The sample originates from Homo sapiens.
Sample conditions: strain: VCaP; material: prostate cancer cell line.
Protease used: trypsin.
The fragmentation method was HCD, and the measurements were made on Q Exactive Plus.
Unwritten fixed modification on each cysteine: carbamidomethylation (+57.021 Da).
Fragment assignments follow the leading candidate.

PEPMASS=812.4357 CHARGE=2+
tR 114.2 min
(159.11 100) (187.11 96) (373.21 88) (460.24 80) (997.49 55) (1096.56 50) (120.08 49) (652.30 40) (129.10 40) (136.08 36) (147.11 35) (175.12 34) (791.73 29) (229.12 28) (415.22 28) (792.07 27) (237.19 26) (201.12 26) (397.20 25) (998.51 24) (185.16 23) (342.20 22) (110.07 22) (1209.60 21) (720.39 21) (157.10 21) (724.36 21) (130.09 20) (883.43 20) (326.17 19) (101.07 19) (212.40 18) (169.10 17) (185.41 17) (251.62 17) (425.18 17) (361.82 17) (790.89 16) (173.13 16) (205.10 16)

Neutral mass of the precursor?
The value is 1622.857 Da, the product of (m/z − 1.00728) and 2.

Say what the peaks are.
Imm-F at 120.08, y1-H2O at 129.10, y1-NH3 at 130.09, Imm-Y at 136.08, y1 at 147.11, a2 at 159.11, b2-H2O at 169.10, internal LS-CO at 173.13, b2 at 187.11, internal LS at 201.12, internal LD at 229.12, internal LDL at 342.20, y3 at 373.21, b4-H2O at 397.20, b4 at 415.22, internal NYF at 425.18, y4 at 460.24, y6 at 720.39, y8 at 997.49, y9 at 1096.56

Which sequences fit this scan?
1. SVLDLVNYFLSPEK (confidence 0.99)

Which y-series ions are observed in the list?
y1, y3, y4, y6, y8 and y9.